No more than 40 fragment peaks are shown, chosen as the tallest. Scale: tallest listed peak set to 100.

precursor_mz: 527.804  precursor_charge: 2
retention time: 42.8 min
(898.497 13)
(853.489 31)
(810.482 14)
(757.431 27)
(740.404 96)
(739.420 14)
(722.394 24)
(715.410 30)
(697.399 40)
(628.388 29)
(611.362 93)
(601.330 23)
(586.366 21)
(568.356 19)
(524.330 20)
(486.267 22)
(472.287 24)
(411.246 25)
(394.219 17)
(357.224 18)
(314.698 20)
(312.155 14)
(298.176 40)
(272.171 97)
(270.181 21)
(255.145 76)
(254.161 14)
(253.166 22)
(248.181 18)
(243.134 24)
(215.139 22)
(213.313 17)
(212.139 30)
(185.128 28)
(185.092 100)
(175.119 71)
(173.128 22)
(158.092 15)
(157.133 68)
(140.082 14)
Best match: [Acetyl]-AALESLRPR, secure, 99%
Mods: acetylation on the N-terminus
Monoisotopic mass: 1053.5931 Da
Cleavages seen: 5 of 8
Protein match: Na(+)/H(+) exchange regulatory cofactor NHE-RF (Nherf2, A0A0R4IZX2)
Protein positions: 2-10
Residues the ladder does not order: A1-A2, S5-R7
Labelled peaks:
int. AL-CO: 157.13
y1-NH3: 158.09
y1: 175.12
b2: 185.09
int. AL: 185.13
int. LE-CO: 215.14
int. LE: 243.13
y2-H2O: 254.16
y2-NH3: 255.15
a3: 270.18
y2: 272.17
b3: 298.18
y5²⁺: 314.70
int. SLR: 357.22
y3-NH3: 411.25
int. ESLR: 486.27
y4-NH3: 524.33
y5-NH3: 611.36
y5: 628.39
y6-H2O: 739.42
y6-NH3: 740.40
y6: 757.43
y7-NH3: 853.49

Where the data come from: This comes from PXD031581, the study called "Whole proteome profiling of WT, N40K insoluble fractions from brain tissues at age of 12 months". Taxonomy: Mus musculus. Experimental condition: run type: fraction series; material: hippocampus; time: 12 months of age; extract: RIPA-insoluble fraction (8 M urea, 2% SDS); tmt mix: wild type and N40K transgenic; fraction: 30. Proteolysis: trypsin. The peptide ions were fragmented by HCD; the mass spectrometer was Q Exactive HF.